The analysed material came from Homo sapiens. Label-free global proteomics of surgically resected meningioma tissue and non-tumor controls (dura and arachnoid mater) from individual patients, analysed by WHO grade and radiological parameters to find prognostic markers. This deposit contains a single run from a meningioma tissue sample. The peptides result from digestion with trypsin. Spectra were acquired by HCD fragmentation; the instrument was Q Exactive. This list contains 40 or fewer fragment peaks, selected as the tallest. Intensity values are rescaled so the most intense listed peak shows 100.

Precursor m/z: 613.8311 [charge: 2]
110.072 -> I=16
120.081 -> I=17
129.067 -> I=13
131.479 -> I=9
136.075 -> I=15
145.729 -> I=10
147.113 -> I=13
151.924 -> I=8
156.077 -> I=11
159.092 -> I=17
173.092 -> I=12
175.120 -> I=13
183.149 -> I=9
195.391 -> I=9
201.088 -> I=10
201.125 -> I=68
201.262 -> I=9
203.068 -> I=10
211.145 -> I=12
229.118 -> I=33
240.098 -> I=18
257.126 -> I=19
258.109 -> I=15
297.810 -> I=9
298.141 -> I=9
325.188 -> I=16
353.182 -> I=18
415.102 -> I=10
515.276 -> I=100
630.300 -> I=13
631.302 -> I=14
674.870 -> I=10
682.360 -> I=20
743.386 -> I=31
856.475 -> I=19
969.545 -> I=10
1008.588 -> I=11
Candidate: EQLLLDGPWR
Match confidence: almost certain, 99%
Modifications: none; Formula: C56H87N15O16; Matched intensity: 39%; Bonds covered: 6 of 9; Protein match: Serine/threonine-protein kinase MRCK beta (CDC42BPB, Q9Y5S2); Protein positions: 11-20; Species: Homo sapiens; Order not fixed by the main ion series: E1-Q2, G7-W9
Peak identities:
515.276  y4
743.386  y6
856.475  y7
240.098  b2-H2O
353.182  b3-H2O
159.092  immonium W
258.109  b2
175.120  y1
630.300  y5
969.545  y8